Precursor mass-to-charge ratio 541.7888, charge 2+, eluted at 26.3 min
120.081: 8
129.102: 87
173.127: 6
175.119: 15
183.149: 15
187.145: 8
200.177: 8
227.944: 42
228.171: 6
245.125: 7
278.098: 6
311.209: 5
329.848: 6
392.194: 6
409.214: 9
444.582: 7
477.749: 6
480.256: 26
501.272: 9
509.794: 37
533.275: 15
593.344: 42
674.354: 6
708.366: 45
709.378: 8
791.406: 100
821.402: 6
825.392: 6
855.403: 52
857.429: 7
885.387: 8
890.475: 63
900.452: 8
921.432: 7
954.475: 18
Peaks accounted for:
791.406	y7-CH4SO
890.475	y8-CH4SO
855.403	y7
708.366	y6
593.344	y5
480.256	y4
954.475	y8
175.119	y1
533.275	precursor-NH3(2+)
409.214	y3
200.177	a2
120.081	imm F
245.125	y2-NH3
674.354	b6
392.194	y3-NH3
228.171	b2
311.209	b3-CH4SO
Call: KVM[Oxidation]DLAFSR, probability 0.99
Mods: oxidation on M3
Mass error: +3.7 ppm
Intensity explained: 61%
Bond coverage: 7 of 8
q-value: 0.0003
From protein: Cholesterol 24-hydroxylase (Cyp46a1, Q9WVK8)
Precursor neutral mass: 1081.563 Da

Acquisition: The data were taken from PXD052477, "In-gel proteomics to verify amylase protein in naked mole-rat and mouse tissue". The study's record names Mus musculus and Heterocephalus glaber. Peptides were produced with trypsin as the protease. Tandem mass spectra were obtained on Orbitrap Exploris 480 by means of HCD fragmentation.